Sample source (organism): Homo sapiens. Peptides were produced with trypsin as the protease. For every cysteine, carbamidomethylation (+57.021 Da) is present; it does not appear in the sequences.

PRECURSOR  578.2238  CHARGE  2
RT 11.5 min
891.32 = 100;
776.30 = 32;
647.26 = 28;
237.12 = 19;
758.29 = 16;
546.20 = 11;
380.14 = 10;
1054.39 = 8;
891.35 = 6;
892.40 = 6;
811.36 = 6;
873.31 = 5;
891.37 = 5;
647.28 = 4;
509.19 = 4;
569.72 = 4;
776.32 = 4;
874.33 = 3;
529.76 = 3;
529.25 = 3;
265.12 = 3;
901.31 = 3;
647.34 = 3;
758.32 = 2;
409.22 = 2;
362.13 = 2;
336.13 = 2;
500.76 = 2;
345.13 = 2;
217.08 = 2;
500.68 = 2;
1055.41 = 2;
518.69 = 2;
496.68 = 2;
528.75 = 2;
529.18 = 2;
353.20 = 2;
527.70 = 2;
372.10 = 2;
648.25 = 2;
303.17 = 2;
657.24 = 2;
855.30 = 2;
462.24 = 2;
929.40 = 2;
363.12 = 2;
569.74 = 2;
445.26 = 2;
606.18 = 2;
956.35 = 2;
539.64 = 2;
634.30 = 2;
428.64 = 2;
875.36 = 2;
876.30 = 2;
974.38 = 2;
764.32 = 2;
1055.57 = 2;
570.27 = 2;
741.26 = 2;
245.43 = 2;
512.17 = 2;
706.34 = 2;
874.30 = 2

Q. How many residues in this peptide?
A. The peptide is 8 residues long.

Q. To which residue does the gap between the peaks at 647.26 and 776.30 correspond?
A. The separation is 129.04, consistent with glutamate (E) at residue mass 129.04.

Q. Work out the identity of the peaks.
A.
* 237.12 = a2+
* 265.12 = b2+
* 303.17 = y2+
* 362.13 = b3-H2O+
* 380.14 = b3+
* 509.19 = b4+
* 518.69 = y7-H2O++
* 527.70 = y7++
* 529.18 = y3-NH3+
* 546.20 = y3+
* 569.72 = prec-NH3++
* 647.26 = y4+
* 758.29 = y5-H2O+
* 776.30 = y5+
* 873.31 = y6-H2O+
* 874.30 = y6-NH3+
* 891.32 = y6+
* 1054.39 = y7+

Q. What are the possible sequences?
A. TYDETY[Phospho]QR
Confidence in the match: high